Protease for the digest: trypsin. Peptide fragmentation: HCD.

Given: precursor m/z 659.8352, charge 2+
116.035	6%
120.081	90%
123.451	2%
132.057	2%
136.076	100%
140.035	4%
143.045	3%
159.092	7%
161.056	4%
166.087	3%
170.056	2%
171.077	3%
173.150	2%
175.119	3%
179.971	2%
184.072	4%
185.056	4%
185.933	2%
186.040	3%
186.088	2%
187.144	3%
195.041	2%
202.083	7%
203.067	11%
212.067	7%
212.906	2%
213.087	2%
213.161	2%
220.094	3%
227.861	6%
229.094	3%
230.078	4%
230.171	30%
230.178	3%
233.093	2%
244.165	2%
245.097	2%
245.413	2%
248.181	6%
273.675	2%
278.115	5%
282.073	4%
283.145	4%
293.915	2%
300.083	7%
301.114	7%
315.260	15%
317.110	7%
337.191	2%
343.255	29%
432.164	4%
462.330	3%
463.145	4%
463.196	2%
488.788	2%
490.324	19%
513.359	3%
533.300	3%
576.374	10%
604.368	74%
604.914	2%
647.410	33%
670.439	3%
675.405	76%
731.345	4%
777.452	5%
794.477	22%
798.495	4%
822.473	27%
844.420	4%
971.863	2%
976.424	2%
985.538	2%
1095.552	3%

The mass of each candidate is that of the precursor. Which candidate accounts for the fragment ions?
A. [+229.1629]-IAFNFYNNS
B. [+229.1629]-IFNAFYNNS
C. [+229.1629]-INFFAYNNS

Which one? B, [+229.1629]-IFNAFYNNS. How many b and y ions match? 6 for A, 8 for B and 6 for C.

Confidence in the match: very high
Peak annotations:
120.081	immonium F
136.076	immonium Y
186.088	internal-NA
202.083	y2-H2O
203.067	y2-NH3
220.094	y2
229.094	internal-NN
230.171	intact tag
278.115	internal-YN
315.260	a1
317.110	y3-NH3
343.255	b1
462.330	a2
490.324	b2
576.374	a3
604.368	b3
647.410	a4
675.405	b4
794.477	a5
822.473	b5
976.424	y8
985.538	b6